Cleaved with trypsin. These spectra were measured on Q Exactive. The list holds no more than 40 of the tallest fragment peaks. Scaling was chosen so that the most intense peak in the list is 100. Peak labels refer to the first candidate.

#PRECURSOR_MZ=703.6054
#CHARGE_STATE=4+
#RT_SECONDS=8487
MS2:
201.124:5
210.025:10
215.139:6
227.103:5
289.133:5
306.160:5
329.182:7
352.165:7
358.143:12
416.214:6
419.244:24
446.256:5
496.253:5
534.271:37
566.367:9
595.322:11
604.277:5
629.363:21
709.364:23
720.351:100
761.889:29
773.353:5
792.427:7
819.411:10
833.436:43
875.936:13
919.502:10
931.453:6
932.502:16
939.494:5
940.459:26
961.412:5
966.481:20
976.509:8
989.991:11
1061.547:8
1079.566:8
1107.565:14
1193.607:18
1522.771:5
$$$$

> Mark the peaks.
720.35 -> y5, 833.44 -> y6, 534.27 -> y4, 761.89 -> b15 2+, 940.46 -> b18 2+, 419.24 -> y3, 709.36 -> b7, 932.50 -> y7, 1107.57 -> b11, 875.94 -> b17 2+, 358.14 -> int. PME, 989.99 -> b19 2+, 595.32 -> b6, 919.50 -> b9, 1079.57 -> a11, 1061.55 -> y8, 352.17 -> y5-NH3 2+, 931.45 -> b18-H2O 2+, 416.21 -> int. KTDA, 201.12 -> b2, 496.25 -> b5, 289.13 -> y2-NH3, 306.16 -> y2, 1522.77 -> b15

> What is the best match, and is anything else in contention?
ISGTHVNPLGMKTDAPMEVIWDIMR (99%)

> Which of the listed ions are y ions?
y2, y3, y4, y5, y6, y7 and y8.

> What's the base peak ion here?
The peak at m/z 720.351 is the ion y5, which here means the last 5 residues (WDIMR), charge 1+.

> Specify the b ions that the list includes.
b2, b5, b6, b7, b9, b11, b15, b17, b18 and b19.

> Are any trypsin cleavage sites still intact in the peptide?
1: after K12.